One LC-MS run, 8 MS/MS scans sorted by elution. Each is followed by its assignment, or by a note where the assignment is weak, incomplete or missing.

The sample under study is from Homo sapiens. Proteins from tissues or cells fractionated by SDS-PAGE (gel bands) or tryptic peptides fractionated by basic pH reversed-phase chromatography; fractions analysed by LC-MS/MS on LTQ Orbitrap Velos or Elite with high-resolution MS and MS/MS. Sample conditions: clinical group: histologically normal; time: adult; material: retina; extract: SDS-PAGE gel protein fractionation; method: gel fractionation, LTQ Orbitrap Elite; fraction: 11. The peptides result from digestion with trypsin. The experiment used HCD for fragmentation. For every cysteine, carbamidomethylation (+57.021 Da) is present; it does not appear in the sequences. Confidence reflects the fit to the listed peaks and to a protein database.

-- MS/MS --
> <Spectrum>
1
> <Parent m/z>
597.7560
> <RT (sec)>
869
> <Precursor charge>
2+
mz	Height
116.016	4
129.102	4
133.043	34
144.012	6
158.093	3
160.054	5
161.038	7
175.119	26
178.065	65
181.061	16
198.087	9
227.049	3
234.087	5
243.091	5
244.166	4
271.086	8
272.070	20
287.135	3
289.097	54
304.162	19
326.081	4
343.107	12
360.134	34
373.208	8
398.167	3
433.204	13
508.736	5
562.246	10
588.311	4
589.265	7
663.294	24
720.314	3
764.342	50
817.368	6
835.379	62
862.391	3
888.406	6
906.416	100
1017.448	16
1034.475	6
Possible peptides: {"CQAATTEEER": "99%"}
Mods: only the fixed ones; Molecular formula: C45H75N15O21S; Species: Homo sapiens
Peak labels:
* 175.119 = y1
* 304.162 = y2
* 433.204 = y3
* 562.246 = y4
* 663.294 = y5
* 764.342 = y6
* 835.379 = y7
* 906.416 = y8
* 1034.475 = y9
* 289.097 = b2
* 360.134 = b3
* 158.093 = y1-NH3
* 287.135 = y2-NH3
* 817.368 = y7-H2O
* 888.406 = y8-H2O
* 1017.448 = y9-NH3
* 508.736 = y9-H2O^2
* 271.086 = b2-H2O
* 272.070 = b2-NH3
* 343.107 = b3-NH3
* 133.043 = a1

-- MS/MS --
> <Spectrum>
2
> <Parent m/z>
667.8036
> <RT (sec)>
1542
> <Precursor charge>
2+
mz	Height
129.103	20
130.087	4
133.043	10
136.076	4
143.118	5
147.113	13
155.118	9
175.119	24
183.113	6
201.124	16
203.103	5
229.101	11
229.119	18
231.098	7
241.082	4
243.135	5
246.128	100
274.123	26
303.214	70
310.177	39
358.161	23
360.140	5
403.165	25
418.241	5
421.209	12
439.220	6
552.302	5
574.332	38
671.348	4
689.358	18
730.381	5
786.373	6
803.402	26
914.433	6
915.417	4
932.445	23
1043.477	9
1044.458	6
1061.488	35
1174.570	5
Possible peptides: {"CIEENN(deam)GVDKR": "99%"}
Mods: deamidation on N6; Molecular formula: C52H87N17O22S
Peak labels:
* 175.119 = y1
* 303.214 = y2
* 418.241 = y3
* 574.332 = y5
* 689.358 = y6
* 803.402 = y7
* 932.445 = y8
* 1061.488 = y9
* 1174.570 = y10
* 274.123 = b2
* 403.165 = b3
* 671.348 = y6-H2O
* 786.373 = y7-NH3
* 914.433 = y8-H2O
* 915.417 = y8-NH3
* 1043.477 = y9-H2O
* 1044.458 = y9-NH3
* 133.043 = a1
* 246.128 = a2
* 243.135 = int IE

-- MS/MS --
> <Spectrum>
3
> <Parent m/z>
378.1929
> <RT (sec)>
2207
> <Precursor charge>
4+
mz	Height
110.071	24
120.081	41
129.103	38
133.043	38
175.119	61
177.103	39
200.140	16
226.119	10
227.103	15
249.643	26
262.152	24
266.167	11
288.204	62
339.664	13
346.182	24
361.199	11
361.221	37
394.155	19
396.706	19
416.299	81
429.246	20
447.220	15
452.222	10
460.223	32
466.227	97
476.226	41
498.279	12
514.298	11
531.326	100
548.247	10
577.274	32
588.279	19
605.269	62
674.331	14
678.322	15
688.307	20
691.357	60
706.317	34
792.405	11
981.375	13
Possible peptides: {"LGFRDETCDKLR": "99%"}
Mods: only the fixed ones; Molecular formula: C63H104N20O21S; Species: Homo sapiens
Peak labels:
* 175.119 = y1
* 288.204 = y2
* 416.299 = y3
* 531.326 = y4
* 266.167 = y4^2
* 691.357 = y5
* 346.182 = y5^2
* 792.405 = y6
* 396.706 = y6^2
* 447.220 = y10^3
* 466.227 = y11^3
* 200.140 = y3-NH3^2
* 514.298 = y4-NH3
* 674.331 = y5-NH3
* 452.222 = y7-H2O^2
* 588.279 = y9-NH3^2
* 361.199 = int GFR
* 476.226 = int GFRD
* 548.247 = int FRDE
* 120.081 = F immonium
* 133.043 = C(cam) immonium

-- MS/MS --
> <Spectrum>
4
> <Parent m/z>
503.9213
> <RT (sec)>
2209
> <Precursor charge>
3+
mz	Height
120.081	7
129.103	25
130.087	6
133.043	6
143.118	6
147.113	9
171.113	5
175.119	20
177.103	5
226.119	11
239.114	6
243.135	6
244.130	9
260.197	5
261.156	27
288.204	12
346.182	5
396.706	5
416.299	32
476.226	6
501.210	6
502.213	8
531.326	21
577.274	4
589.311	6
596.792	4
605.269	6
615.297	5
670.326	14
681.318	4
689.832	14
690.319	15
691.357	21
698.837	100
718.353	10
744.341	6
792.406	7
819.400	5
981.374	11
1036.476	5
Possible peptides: {"LGFRDETCDKLR": "99%"}
Mods: only the fixed ones; Molecular formula: C63H104N20O21S; Species: Homo sapiens
Peak labels:
* 175.119 = y1
* 288.204 = y2
* 416.299 = y3
* 531.326 = y4
* 691.357 = y5
* 346.182 = y5^2
* 792.406 = y6
* 396.706 = y6^2
* 1036.476 = y8
* 596.792 = y9^2
* 670.326 = y10^2
* 698.837 = y11^2
* 171.113 = b2
* 589.311 = b5
* 718.353 = b6
* 819.400 = b7
* 689.832 = y11-H2O^2
* 690.319 = y11-NH3^2
* 143.118 = a2
* 244.130 = int DK
* 476.226 = int GFRD
* 120.081 = F immonium
* 133.043 = C(cam) immonium

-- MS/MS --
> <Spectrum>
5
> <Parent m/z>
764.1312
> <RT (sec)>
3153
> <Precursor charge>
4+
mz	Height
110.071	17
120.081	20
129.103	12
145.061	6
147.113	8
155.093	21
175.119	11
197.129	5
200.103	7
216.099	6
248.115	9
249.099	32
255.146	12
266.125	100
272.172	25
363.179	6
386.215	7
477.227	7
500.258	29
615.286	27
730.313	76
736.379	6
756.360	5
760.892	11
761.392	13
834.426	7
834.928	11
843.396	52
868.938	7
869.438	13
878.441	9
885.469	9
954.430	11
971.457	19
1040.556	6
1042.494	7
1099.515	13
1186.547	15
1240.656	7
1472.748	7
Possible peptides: {"HQPPPIRN(deam)LHQSNFSLSGAQIDDNNPR": "35%", "HQPPPIRNLHQSN(deam)FSLSGAQIDDNNPR": "35%", "HQPPPIRNLHQ(deam)SNFSLSGAQIDDNNPR": "25%"}
Positional isomers that this scan does not fully resolve.
Species: Homo sapiens
Peak labels for the leading candidate:
* 175.119 = y1
* 272.172 = y2
* 386.215 = y3
* 500.258 = y4
* 615.286 = y5
* 730.313 = y6
* 843.396 = y7
* 971.457 = y8
* 1042.494 = y9
* 1099.515 = y10
* 1186.547 = y11
* 266.125 = b2
* 363.179 = b3
* 760.892 = b13^2
* 834.426 = b14^2
* 255.146 = y2-NH3
* 954.430 = y8-NH3
* 477.227 = y8-H2O^2
* 248.115 = b2-H2O
* 249.099 = b2-NH3
* 868.938 = b15-H2O^2
* 145.061 = int SG
* 200.103 = int AQ
* 216.099 = int QS
* 110.071 = H immonium
* 120.081 = F immonium
* 761.392 = b13^2 13C
* 834.928 = b14^2 13C
* 869.438 = b15-H2O^2 13C

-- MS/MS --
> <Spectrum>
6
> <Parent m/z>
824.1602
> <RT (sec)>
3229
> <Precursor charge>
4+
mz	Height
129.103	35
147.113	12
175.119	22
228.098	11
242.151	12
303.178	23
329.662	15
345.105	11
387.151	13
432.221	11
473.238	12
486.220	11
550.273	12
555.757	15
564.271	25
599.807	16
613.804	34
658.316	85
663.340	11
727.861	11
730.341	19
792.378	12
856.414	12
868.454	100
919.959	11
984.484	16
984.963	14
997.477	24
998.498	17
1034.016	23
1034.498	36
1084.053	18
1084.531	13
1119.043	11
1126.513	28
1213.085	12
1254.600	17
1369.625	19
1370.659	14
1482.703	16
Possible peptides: {"DGGDKKEPTQAVVEEQVLDKEEPLPEEQR as its M+1 isotope": "90%"}
Mods: none; Molecular formula: C139H226N38O54; Species: Homo sapiens
Peak labels:
* 175.119 = y1
* 303.178 = y2
* 432.221 = y3
* 658.316 = y5
* 329.662 = y5^2
* 868.454 = y7
* 919.959 = y15^2
* 984.484 = y16^2
* 1034.016 = y17^2
* 345.105 = b4
* 730.341 = b7
* 564.271 = b11^2
* 613.804 = b12^2
* 663.340 = b13^2
* 727.861 = b14^2
* 792.378 = b15^2
* 856.414 = b16^2
* 1084.053 = b20^2
* 1213.085 = b22^2
* 228.098 = b5-H2O^2
* 555.757 = b11-NH3^2
* 387.151 = int EEQ
* 486.220 = int VEEQ

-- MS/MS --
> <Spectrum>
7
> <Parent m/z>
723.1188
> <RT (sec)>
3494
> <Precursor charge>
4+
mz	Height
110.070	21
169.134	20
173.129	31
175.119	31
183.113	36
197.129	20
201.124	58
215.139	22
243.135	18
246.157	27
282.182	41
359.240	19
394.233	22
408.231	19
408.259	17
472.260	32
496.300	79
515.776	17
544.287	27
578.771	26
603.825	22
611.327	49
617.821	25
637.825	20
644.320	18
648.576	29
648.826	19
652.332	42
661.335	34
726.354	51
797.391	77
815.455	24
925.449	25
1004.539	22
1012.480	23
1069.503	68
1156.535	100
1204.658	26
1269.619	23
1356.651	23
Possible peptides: {"ISVPPVRN(deam)LHQSGFSLSGSQADDHIAR": "45%", "ISVPPVRNLHQ(deam)SGFSLSGSQADDHIAR": "35%", "ISVPPVR(cit)NLHQSGFSLSGSQADDHIAR": "15%"}
Positional isomers that this scan does not fully resolve.
Species: Homo sapiens
Peak labels for the leading candidate:
* 175.119 = y1
* 246.157 = y2
* 359.240 = y3
* 496.300 = y4
* 611.327 = y5
* 726.354 = y6
* 797.391 = y7
* 925.449 = y8
* 1012.480 = y9
* 1069.503 = y10
* 1156.535 = y11
* 578.771 = y11^2
* 1269.619 = y12
* 1356.651 = y13
* 201.124 = b2
* 183.113 = b2-H2O
* 282.182 = b3-H2O
* 173.129 = a2
* 169.134 = int VP-CO
* 197.129 = int VP
* 110.070 = H immonium

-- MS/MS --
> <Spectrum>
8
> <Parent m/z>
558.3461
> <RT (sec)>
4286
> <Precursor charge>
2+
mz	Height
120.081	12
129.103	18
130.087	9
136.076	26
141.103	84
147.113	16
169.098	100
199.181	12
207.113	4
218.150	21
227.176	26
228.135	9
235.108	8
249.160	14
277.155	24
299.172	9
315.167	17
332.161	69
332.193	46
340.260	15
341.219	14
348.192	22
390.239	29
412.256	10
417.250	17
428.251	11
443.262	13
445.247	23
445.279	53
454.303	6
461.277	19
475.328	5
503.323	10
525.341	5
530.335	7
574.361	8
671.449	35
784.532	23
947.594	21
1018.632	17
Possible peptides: {"PAYLLILNAK": "99%"}
Mods: none; Molecular formula: C54H90N12O13; Species: Homo sapiens
Peak labels:
* 147.113 = y1
* 218.150 = y2
* 332.193 = y3
* 445.279 = y4
* 671.449 = y6
* 784.532 = y7
* 947.594 = y8
* 1018.632 = y9
* 169.098 = b2
* 332.161 = b3
* 445.247 = b4
* 129.103 = y1-H2O
* 130.087 = y1-NH3
* 315.167 = y3-NH3
* 428.251 = y4-NH3
* 141.103 = a2
* 417.250 = a4
* 199.181 = int LL-CO
* 207.113 = int AY-CO
* 227.176 = int LL
* 228.135 = int LN
* 235.108 = int AY
* 249.160 = int YL-CO
* 277.155 = int YL
* 299.172 = int LNA
* 340.260 = int LLI
* 341.219 = int ILN
* 348.192 = int AYL
* 390.239 = int YLL
* 412.256 = int ILNA
* 454.303 = int LILN
* 461.277 = int AYLL
* 503.323 = int YLLI
* 136.076 = Y immonium